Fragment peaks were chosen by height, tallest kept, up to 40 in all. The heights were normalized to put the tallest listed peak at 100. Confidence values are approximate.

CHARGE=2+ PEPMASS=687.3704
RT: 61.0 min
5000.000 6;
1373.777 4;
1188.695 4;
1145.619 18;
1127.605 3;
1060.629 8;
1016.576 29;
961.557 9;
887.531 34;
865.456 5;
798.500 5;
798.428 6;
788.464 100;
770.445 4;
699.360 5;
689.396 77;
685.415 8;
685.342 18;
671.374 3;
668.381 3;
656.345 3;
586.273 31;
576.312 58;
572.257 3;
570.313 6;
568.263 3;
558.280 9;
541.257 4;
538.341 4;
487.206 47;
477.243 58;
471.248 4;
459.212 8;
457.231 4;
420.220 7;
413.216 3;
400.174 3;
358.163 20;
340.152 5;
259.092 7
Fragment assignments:
mz,ion
420.22,y4+
477.24,y5+ +G
576.31,y6+ +V
689.40,y7+ +L
788.46,y8+ +V
887.53,y9+ +V
1016.58,y10+ +E
1145.62,y11+ +E
358.16,b3+ +DIE
487.21,b4+ +E
586.27,b5+ +V
685.34,b6+ +V
798.43,b7+ +L
1127.61,y11-H2O+
340.15,b3-H2O+
568.26,b5-H2O+
459.21,a4+
558.28,a5+
259.09,internal EE
457.23,internal EEVV
471.25,internal IEEV
Best hit: DIEEVVLVGGSTR (0.99)
PTMs: none
Chemical formula: C58H100N16O22
Calculated mass: 1372.7198 Da
Precursor mass error: +4.7 ppm
Explained intensity: 86%
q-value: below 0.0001
Observed mass: 1372.726 Da
Order taken from the database: D1-I2, G10-R13

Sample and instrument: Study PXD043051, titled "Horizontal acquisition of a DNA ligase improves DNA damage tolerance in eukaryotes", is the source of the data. The analysed material came from Adineta vaga. The sample: material: whole animal soluble protein extract. Protein cleavage by trypsin. Instrument for these spectra: timsTOF Pro.